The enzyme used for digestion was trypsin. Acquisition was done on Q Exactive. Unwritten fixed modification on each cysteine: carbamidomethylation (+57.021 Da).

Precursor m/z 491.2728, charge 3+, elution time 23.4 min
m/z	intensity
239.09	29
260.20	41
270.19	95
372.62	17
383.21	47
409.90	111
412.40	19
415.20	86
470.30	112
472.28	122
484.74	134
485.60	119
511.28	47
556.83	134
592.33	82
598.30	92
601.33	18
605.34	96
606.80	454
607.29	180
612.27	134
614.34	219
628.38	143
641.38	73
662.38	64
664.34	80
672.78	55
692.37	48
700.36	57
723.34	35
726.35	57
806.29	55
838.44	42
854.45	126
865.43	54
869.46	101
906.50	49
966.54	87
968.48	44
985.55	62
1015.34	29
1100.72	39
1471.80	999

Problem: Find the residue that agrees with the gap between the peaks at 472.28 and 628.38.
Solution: The gap amounts to 156.10; the matching residue is arginine (R) at residue mass 156.10.

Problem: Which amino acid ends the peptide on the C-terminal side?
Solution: Residue: lysine (K).

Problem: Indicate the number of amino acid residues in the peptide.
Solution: 12 residues in total.

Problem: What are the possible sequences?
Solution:
1. MLDKLNERPDLK, probability 99%

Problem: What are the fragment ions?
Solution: 260.20 is y2 | 409.90 is y10+++ | 472.28 is y4 | 485.60 is precursor-NH3+++ | 556.83 is y9++ | 598.30 is b10-NH3++ | 601.33 is b5 | 605.34 is y10-H2O++ | 606.80 is b10++ | 614.34 is y10++ | 628.38 is y5 | 662.38 is y11-NH3++ | 966.54 is y8-H2O | 1471.80 is precursor